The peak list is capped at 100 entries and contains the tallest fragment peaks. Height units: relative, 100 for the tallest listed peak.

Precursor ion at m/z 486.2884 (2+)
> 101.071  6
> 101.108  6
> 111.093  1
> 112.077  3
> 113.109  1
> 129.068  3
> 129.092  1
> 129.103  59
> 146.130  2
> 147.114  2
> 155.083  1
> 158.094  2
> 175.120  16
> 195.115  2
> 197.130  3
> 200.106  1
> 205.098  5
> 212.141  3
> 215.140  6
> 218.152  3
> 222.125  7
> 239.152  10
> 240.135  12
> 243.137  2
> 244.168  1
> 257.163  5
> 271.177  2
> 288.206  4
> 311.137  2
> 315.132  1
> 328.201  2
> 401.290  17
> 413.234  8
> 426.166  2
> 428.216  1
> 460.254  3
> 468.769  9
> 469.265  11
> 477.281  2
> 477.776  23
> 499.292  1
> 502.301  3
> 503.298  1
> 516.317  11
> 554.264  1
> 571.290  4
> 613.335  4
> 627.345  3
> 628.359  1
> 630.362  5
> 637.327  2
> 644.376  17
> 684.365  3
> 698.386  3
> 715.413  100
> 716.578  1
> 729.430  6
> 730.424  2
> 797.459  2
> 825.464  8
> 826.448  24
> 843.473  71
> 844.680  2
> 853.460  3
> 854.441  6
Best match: KQAQDLLR [99%]
Theoretical neutral mass: 970.5560 Da | Error: +6.4 ppm | Intensity explained: 69% | Cleavages seen: 7 of 7 | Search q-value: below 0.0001 | Precursor neutral mass: 970.562 Da
Peak annotations: [(101.071, "Imm-Q"), (101.108, "a1"), (158.094, "y1-NH3"), (175.120, "y1"), (200.106, "QA internal"), (239.152, "b2-H2O"), (240.135, "b2-NH3"), (257.163, "b2"), (271.177, "y2-NH3"), (288.206, "y2"), (315.132, "AQD internal"), (328.201, "b3"), (401.290, "y3"), (413.234, "y7-H2O²⁺"), (428.216, "AQDL internal"), (477.281, "precursor-H2O²⁺"), (477.776, "precursor-NH3²⁺"), (499.292, "y4-NH3"), (516.317, "y4"), (554.264, "b5-NH3"), (571.290, "b5"), (627.345, "y5-NH3"), (644.376, "y5"), (684.365, "b6"), (698.386, "y6-NH3"), (715.413, "y6"), (797.459, "b7"), (825.464, "y7-H2O"), (826.448, "y7-NH3"), (843.473, "y7")]

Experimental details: Recorded for this sample: material: cells; genotype: wild type; treatment: electron donor: ethanol; dose: 20 mM; medium: sulfate basal medium with cobalt and vitamin B12; time: mid-exponential phase. The proteins underwent trypsin digestion. Fragment spectra were generated by HCD and measured on Orbitrap Exploris 480.